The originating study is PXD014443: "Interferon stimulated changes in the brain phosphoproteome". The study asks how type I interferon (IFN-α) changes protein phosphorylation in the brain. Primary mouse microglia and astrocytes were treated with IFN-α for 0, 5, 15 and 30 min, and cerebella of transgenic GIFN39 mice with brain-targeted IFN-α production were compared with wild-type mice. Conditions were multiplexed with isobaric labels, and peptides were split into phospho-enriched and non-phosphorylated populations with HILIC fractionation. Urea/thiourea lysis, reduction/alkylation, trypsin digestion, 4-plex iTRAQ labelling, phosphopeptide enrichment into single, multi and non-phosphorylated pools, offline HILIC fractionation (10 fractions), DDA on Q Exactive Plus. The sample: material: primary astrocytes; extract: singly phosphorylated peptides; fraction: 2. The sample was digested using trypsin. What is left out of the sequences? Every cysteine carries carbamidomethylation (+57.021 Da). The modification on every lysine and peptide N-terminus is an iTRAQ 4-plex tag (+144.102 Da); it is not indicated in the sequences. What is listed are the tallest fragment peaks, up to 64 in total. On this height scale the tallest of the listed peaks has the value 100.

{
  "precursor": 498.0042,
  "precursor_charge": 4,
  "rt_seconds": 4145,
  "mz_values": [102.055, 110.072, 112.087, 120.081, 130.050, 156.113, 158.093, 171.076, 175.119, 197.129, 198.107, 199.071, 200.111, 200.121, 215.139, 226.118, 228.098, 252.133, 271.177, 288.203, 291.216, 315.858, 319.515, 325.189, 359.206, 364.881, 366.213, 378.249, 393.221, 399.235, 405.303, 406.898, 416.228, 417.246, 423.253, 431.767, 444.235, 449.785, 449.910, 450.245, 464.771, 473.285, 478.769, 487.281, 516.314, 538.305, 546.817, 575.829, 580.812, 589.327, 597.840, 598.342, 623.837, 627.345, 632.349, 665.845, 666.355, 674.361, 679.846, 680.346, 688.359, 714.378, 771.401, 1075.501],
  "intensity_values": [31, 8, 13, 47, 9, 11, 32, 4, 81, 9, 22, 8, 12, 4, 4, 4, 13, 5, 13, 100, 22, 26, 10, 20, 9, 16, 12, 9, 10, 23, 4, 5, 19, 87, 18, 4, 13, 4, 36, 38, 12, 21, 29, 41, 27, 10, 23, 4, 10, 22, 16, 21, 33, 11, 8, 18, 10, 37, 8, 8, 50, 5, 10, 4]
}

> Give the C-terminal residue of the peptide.
R = arginine.

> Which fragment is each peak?
175.119 -> y1, 288.203 -> y2, 417.246 -> y3, 516.314 -> y4, 423.253 -> b6^2, 487.281 -> b7^2, 325.189 -> b7^3, 589.327 -> b9^2, 393.221 -> b9^3, 158.093 -> y1-17, 271.177 -> y2-17, 399.235 -> y3-18, 200.121 -> y3-18^2, 627.345 -> y5-18, 714.378 -> y6-98, 771.401 -> y7-98, 366.213 -> b5-17^2, 478.769 -> b7-17^2, 580.812 -> b9-17^2, 623.837 -> b10-98^2, 688.359 -> b11-98^2, 226.118 -> internal PQ, 102.055 -> Imm-E, 110.072 -> Imm-H, 112.087 -> Imm-R-17, 120.081 -> Imm-F

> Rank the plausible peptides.
1. RPHRGPQFGS(ph)EVELR (secure)